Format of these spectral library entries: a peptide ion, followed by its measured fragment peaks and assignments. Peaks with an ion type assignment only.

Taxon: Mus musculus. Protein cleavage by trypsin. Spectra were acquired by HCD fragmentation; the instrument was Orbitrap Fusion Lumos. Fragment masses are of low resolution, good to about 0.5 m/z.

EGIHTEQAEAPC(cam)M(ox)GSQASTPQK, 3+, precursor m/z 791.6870
147.13 12 y1
258.08 10 y2-NH3
354.25 7 y3-H2O
372.18 26 y3
498.19 9 b9²⁺
533.87 7 b10²⁺
605.66 8 y11²⁺
645.28 7 y12-H2O²⁺
654.24 100 y12²⁺
689.72 13 y13²⁺
795.27 10 b7
848.30 11 b8-H2O
866.46 9 b8
903.47 13 y9
904.30 7 y9+i
977.33 11 b9-H2O
995.43 19 b9
996.43 15 b9+i
1048.47 12 b10-H2O
1050.42 11 y10 or b20²⁺
1066.47 62 b10
1067.40 22 b10+i
1307.53 30 y12
1308.69 9 y12+i
Match confidence: 99%

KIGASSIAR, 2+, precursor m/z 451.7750
101.07 16 a1
175.12 25 y1
242.11 14 b2
359.18 12 y3
370.07 12 b4
440.25 17 b5-NH3
442.66 32 parent-H2O²⁺
446.17 13 y4
533.24 15 y5
604.23 14 y6
661.26 100 y7
662.26 34 y7+i
774.39 52 y8
775.24 25 y8+i
Match confidence: 99%

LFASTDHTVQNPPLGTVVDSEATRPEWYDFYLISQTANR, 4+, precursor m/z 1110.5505
461.28 4 y4
589.30 4 y5
607.74 5 b11²⁺
656.30 4 b12²⁺
676.28 15 y6
677.32 5 y6+i
789.39 11 y7
790.36 6 y7+i
902.47 6 y8
972.44 4 b9
1065.43 4 y9
1076.30 100 y28³⁺
1100.48 8 b10
1101.46 7 b10+i
1180.45 5 y19²⁺
1197.51 4 b11-NH3
1212.59 3 y10
1214.57 37 b11
1215.54 22 b11+i
1224.00 4 y20²⁺
1282.03 13 y21²⁺
1331.58 24 y22²⁺
1460.09 14 y25²⁺
1565.10 13 y27²⁺
1687.92 6 b30²⁺
Match confidence: 99%